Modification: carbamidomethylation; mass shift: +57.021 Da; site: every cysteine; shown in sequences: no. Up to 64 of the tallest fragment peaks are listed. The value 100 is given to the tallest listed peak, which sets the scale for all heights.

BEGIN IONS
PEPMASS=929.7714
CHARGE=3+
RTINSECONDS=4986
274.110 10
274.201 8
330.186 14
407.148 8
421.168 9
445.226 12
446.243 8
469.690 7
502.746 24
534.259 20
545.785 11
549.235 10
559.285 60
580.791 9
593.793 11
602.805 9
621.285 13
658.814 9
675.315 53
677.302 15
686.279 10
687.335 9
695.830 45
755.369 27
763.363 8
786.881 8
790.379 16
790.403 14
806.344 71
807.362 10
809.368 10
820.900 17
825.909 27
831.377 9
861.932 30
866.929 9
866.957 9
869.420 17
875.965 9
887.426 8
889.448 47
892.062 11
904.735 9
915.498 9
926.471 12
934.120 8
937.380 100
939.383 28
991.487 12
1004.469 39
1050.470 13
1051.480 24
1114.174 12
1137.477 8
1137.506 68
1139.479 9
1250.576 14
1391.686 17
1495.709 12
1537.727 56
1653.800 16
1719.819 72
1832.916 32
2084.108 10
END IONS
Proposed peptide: RNDYQLVDISEGFLSLMMDNGDVR (99%)
Modifications: none
Monoisotopic mass: 2786.3004 Da
Precursor error: -2.9 ppm
Bonds covered: 15 of 23
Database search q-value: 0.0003
Precursor neutral mass: 2786.292 Da
Marked peaks: 937.380 (y8), 1719.819 (b15-H2O), 806.344 (y7), 1137.506 (y10), 559.285 (b9++), 1537.727 (b13), 675.315 (y6), 889.448 (b7), 695.830 (b12++), 1004.469 (b8), 1832.916 (b16-H2O), 825.909 (b14++), 502.746 (b8++), 869.420 (b15++), 790.379 (b6), 677.302 (b5), 1250.576 (y11), 1050.470 (y9), 991.487 (b17++), 445.226 (b7++), 593.793 (b10-H2O++), 549.235 (b4), 602.805 (b10++), 658.814 (b11-NH3++), 446.243 (y4)

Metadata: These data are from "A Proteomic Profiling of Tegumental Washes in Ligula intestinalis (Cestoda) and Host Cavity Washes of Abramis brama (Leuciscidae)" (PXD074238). Proteolysis: trypsin. Instrument = timsTOF Pro.